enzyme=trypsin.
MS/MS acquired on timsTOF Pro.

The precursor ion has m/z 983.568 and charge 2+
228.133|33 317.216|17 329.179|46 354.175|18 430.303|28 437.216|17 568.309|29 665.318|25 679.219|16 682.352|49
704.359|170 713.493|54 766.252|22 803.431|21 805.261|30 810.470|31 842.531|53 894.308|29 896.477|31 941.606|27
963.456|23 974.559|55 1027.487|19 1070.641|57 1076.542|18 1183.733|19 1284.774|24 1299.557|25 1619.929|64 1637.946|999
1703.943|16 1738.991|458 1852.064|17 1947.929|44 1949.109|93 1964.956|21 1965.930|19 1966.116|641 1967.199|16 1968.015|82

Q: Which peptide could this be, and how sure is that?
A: NITPQQTIEVEGLLLGLK (99%)

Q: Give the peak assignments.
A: {"228.133": "b_2", "317.216": "y_3", "329.179": "b_3", "354.175": "internal PQQ", "430.303": "y_4", "568.309": "internal PQQTI", "665.318": "b_6-NH3", "682.352": "b_6", "713.493": "y_7", "810.470": "y_15-H2O++", "842.531": "y_8", "896.477": "b_8", "941.606": "y_9", "974.559": "parent-H2O++", "1070.641": "y_10", "1183.733": "y_11", "1284.774": "y_12", "1619.929": "y_15-H2O", "1637.946": "y_15", "1738.991": "y_16", "1852.064": "y_17", "1966.116": "parent"}

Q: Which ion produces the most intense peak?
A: What appears at m/z 1637.946 is y_15, namely the last 15 residues (PQQTIEVEGLLLGLK), charge 1+.

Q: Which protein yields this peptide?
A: Si:ch211-194m7.5 (A0A8C7VWP9, Oncorhynchus mykiss), residues 55 to 72; number of other genes with the same peptide: 1.

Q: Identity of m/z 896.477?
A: The ion b_8 accounts for m/z 896.477: the first 8 residues (NITPQQTI), charge 1+.